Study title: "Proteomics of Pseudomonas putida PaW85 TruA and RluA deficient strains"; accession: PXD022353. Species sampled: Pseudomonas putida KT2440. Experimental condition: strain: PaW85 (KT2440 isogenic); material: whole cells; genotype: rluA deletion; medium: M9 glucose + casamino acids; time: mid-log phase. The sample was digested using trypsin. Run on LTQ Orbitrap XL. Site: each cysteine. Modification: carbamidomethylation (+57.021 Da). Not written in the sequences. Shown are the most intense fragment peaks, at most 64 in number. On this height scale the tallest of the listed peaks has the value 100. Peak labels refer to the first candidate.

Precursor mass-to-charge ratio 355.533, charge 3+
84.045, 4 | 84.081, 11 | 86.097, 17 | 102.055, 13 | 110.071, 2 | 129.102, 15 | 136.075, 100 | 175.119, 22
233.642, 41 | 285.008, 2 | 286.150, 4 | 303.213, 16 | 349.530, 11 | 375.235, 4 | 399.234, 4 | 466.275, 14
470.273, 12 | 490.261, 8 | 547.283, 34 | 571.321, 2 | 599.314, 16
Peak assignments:
175.119 y1
303.213 y2
466.275 y3
233.642 y3^2
286.150 b2
399.234 b3
470.273 b4
599.314 b5
102.055 a1
571.321 a5
349.530 p-H2O^3
84.045 imm. E-H2O
84.081 imm. K-NH3
86.097 imm. L/I
136.075 imm. Y
Potential peptides:
1. ERIAEYKR | very high
Theoretical neutral mass: 1063.5774 Da
Bonds covered: 6 of 7
Organism: Pseudomonas putida